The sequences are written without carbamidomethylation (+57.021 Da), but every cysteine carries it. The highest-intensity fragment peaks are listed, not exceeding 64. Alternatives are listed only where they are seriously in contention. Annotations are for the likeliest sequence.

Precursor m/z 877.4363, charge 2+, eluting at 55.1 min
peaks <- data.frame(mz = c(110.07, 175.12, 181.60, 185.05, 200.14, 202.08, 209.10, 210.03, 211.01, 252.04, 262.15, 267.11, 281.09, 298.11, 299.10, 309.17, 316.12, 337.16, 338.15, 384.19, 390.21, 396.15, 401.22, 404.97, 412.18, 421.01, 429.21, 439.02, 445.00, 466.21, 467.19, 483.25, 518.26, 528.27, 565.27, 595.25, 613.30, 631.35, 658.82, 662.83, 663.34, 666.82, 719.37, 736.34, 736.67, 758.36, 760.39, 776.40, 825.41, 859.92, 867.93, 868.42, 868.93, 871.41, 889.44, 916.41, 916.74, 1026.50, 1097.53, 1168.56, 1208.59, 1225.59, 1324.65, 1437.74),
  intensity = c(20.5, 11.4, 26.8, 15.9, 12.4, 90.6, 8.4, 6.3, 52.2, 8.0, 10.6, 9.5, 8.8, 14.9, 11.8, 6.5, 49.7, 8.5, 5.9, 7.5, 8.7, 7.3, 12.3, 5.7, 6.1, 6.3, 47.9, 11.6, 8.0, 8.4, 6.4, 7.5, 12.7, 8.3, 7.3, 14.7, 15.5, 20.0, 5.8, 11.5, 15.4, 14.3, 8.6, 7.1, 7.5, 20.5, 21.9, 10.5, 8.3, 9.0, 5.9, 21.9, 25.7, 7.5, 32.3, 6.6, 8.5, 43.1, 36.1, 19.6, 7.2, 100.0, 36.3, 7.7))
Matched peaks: no ion series assigned
Suggested sequence: unknown

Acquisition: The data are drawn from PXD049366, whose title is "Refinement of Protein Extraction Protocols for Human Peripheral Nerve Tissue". Biological source: Homo sapiens. Conditions of this sample: material: sural nerve tissue, fresh frozen; extract: RIPA buffer then 8 M urea, Bullet Blender; dose: 600 µg tissue. Enzymatic digestion was performed using trypsin. Note that the data were acquired on Orbitrap Eclipse with HCD fragmentation.